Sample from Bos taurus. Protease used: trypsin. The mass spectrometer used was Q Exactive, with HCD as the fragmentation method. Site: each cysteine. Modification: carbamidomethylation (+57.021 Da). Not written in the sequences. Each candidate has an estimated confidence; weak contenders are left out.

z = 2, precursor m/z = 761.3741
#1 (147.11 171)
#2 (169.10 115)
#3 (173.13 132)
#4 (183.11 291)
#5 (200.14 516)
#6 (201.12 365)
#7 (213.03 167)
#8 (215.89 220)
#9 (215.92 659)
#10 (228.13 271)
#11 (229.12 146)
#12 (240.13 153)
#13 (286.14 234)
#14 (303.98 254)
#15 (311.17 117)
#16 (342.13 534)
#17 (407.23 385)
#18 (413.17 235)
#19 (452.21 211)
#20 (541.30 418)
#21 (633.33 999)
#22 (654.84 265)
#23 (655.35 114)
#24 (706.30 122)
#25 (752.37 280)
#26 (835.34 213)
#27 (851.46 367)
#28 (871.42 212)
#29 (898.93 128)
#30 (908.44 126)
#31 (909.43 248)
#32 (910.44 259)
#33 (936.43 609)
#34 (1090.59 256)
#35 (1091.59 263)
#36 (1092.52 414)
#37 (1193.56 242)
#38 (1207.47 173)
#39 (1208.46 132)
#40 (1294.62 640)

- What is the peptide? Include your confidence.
  QVTTGVSTDPEPYK, 99%

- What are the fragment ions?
  y_1	147.11
int. VT-CO	173.13
int. VT-H2O	183.11
a_2	200.14
int. VT	201.12
b_2	228.13
b_3-H2O	311.17
int. DPE	342.13
y_3	407.23
y_5	633.33
b_7-H2O	655.35
parent-H2O^2	752.37
b_9-H2O	871.42
y_8	936.43
y_10	1092.52
y_11	1193.56
y_12	1294.62

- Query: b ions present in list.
  b2.

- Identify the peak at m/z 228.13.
  mz=228.13; ion=b_2; description=the first 2 residues (QV), charge 1+